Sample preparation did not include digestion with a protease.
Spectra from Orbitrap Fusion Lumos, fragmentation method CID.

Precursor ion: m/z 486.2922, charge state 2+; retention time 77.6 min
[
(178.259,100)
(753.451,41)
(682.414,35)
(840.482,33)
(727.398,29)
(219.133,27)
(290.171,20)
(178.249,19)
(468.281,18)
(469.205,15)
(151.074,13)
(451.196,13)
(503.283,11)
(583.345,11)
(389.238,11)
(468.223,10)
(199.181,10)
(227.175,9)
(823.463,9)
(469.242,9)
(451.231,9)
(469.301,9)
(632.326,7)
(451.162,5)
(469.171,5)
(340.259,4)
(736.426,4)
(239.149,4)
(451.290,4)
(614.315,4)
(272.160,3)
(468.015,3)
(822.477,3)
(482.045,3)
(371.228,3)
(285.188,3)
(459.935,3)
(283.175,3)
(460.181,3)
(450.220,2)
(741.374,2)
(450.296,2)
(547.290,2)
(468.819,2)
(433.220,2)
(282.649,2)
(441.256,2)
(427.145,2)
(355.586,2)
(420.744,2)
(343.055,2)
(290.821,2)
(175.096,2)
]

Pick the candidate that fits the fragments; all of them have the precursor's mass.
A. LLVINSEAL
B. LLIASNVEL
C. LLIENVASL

Final answer: C, LLIENVASL. b and y ions matched in the spectrum: 2 for A, 4 for B and 12 for C.

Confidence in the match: 0.99
Annotation: 199.181 -> a2, 219.133 -> y2, 227.175 -> b2, 272.160 -> y3-H2O, 290.171 -> y3, 340.259 -> b3, 371.228 -> y4-H2O, 389.238 -> y4, 451.290 -> b4-H2O, 469.301 -> b4, 503.283 -> y5, 583.345 -> b5, 614.315 -> y6-H2O, 632.326 -> y6, 682.414 -> b6, 727.398 -> y7-H2O, 736.426 -> b7-NH3, 753.451 -> b7, 822.477 -> b8-H2O, 823.463 -> b8-NH3, 840.482 -> b8